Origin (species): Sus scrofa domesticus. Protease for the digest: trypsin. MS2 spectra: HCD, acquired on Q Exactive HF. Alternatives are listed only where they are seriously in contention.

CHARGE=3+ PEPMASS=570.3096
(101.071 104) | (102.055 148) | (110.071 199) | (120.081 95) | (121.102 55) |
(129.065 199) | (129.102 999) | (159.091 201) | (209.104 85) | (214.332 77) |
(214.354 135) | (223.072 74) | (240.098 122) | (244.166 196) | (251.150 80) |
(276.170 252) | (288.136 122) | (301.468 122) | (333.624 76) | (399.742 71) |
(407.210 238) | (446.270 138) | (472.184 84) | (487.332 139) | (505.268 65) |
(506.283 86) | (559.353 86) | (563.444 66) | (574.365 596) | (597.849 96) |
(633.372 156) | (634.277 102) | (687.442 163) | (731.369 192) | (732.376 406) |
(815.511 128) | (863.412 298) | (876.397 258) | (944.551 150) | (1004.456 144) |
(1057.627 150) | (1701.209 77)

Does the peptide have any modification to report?
No.

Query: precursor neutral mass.
Subtract 1.00728 from the m/z and multiply the result by 3: 1707.907 Da.

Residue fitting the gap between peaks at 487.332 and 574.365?
Observed difference: 87.033. Matching residue: serine (S). Residue mass: 87.032.

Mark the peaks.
{"487.332": "y4", "244.166": "y4^2", "574.365": "y5", "687.442": "y6", "815.511": "y7", "944.551": "y8", "1057.627": "y9", "597.849": "y10^2", "633.372": "y11^2", "129.102": "y1-H2O", "399.742": "y7-NH3^2", "240.098": "b2-H2O", "634.277": "b5-H2O", "876.397": "b7-H2O", "1004.456": "b8-H2O", "102.055": "a1", "209.104": "int AH", "251.150": "int HL", "101.071": "Q immonium", "110.071": "H immonium", "159.091": "W immonium"}

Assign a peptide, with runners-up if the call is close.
{"EQWAHLEQLSAIRK": 0.99}

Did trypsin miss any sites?
1; cleavage was missed after R13.